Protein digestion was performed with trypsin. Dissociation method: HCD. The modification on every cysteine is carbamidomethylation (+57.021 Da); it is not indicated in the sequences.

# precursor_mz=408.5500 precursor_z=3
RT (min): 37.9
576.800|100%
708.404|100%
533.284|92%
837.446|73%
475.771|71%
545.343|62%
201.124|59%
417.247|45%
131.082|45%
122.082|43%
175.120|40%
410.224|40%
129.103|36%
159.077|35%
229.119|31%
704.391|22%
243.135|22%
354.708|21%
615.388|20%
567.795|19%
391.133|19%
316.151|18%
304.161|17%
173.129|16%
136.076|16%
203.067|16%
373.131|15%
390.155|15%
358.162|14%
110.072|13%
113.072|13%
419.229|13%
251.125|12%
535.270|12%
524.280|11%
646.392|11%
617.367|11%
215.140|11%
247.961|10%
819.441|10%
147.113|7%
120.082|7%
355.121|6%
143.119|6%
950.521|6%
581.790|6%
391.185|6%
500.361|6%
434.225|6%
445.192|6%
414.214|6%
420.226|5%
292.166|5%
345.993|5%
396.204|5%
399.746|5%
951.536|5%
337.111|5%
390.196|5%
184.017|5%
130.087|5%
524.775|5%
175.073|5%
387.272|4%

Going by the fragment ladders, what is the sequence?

Precursor (3+) at m/z 408.5500: neutral mass 1222.628 Da.

From a start of water plus a proton (19.018), the y ions read from the C-terminal end:
y1 175.120: +156.102 = R
y2 304.161: +129.041 = perhaps E
y3 417.247: +113.086 = L/I
y4 545.343: +128.096 = K
y5 708.404: +163.061 = Y
y6 837.446: +129.042 = E
y7 950.521: +113.075 = L/I
Final y -> MH+: 273.11 = maybe C(+57.02) + L/I, or S + W; order not shown

Combined: (273.11 Da)LEYKL(129.041 Da)R. These steps give only the mass of each gap. L is written for L/I.

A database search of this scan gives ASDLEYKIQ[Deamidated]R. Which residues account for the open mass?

ASD weighs 273.096, for the gap of 273.11.
Q[Deamidated] weighs 129.043, for the gap of 129.041.
The peptide's calculated mass is 1222.619 Da.

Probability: 0.99
Identified fragments: 131.082 (a2+), 136.076 (imm(Y)), 159.077 (b2+), 175.073 (SD-CO internal), 175.120 (y1+), 201.124 (DL-CO internal), 203.067 (SD internal), 215.140 (LE-CO internal), 229.119 (DL internal), 243.135 (LE internal), 292.166 (YK internal), 304.161 (y2+), 316.151 (SDL internal), 354.708 (y5++), 358.162 (DLE internal), 410.224 (y6-H2O++), 417.247 (y3+), 419.229 (y6++), 445.192 (SDLE internal), 475.771 (y7++), 524.280 (y8-H2O++), 524.775 (y8-NH3++), 533.284 (y8++), 545.343 (y4+), 567.795 (y9-H2O++), 576.800 (y9++), 708.404 (y5+), 819.441 (y6-H2O+), 837.446 (y6+), 950.521 (y7+)